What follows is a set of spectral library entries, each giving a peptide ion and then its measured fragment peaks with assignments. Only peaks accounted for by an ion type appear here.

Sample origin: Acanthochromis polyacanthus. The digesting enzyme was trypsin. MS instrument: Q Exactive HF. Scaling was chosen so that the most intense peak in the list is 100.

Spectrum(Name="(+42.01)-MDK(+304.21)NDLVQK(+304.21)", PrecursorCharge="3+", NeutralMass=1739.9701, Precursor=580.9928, mz=np.array([101.072, 104.053, 146.063, 174.058, 451.316, 523.316, 562.348, 579.375, 678.444, 721.387, 777.399, 950.454, 1063.538]), rel_int=np.array([10, 32, 56, 57, 100, 25, 73, 63, 34, 10, 23, 72, 21]), annotation=["imm(Q)", "imm(M)", "a(1)", "b(1)", "y(1)", "y(8)+++", "y(2)-NH3", "y(2)", "y(3)", "b(3)", "int(DK(+304.21)ND)", "b(5)", "b(6)"])
Estimated probability: 90%

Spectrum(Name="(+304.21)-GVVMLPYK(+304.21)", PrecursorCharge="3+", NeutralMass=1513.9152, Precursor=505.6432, mz=np.array([104.053, 136.076, 233.129, 261.123, 305.211, 362.231, 433.305, 451.315, 461.300, 532.375, 560.368, 614.381, 663.410, 691.409, 711.433, 804.496]), rel_int=np.array([54, 15, 28, 3, 24, 20, 13, 71, 56, 3, 100, 24, 3, 46, 39, 4]), annotation=["imm(M)", "imm(Y)", "int(PY-CO)", "int(PY)", "intact tag", "b(1)", "a(2)", "y(1)", "b(2)", "a(3)", "b(3)", "y(2)", "a(4)", "b(4)", "y(3)", "b(5)"])
Estimated probability: 99%

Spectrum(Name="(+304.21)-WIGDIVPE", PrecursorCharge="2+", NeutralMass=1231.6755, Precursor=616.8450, mz=np.array([148.061, 245.113, 305.210, 463.295, 491.290, 604.373, 776.423, 861.512, 889.508, 988.573]), rel_int=np.array([3, 100, 11, 4, 17, 8, 41, 3, 16, 6]), annotation=["y(1)", "y(2)", "intact tag", "a(1)", "b(1)", "b(2)", "b(4)", "a(5)", "b(5)", "b(6)"])
Estimated probability: 99%